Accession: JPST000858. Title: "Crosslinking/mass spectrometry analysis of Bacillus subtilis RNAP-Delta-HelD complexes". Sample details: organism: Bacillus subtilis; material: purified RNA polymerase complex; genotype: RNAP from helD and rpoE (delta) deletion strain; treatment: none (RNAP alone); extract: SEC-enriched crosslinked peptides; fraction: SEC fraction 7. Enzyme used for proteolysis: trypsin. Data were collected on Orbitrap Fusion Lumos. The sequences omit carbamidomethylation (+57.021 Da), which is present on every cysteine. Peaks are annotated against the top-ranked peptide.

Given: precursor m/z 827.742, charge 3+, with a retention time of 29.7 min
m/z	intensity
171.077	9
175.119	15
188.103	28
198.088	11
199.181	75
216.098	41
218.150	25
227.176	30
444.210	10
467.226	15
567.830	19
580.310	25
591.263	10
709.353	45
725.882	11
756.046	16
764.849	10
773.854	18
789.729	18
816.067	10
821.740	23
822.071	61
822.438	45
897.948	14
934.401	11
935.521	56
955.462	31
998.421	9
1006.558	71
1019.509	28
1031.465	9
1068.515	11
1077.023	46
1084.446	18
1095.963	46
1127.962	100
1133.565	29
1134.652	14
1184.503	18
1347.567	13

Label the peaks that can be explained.
175.119 y(1) | 467.226 y(3) | 580.310 y(4) | 709.353 y(5) | 822.438 y(6) | 935.521 y(7) | 1006.558 y(8) | 1134.652 y(9) | 567.830 y(9)++ | 725.882 y(12)++ | 897.948 y(15)++ | 955.462 y(16)++ | 1019.509 y(17)++ | 1077.023 y(18)++ | 1133.565 y(19)++ | 756.046 y(19)+++ | 789.729 y(20)+++ | 216.098 b(2) | 444.210 b(4) | 1031.465 b(9) | 1347.567 b(12) | 773.854 b(14)++ | 1068.515 y(18)-NH3++ | 198.088 b(2)-H2O | 764.849 b(14)-H2O++ | 188.103 a(2) | 821.740 prec-H2O+++ | 822.071 prec-NH3+++ | 199.181 LL-CO internal | 227.176 LL internal

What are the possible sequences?
NTLDKDNTENSDKALLEIYER
Confidence in the match: very strong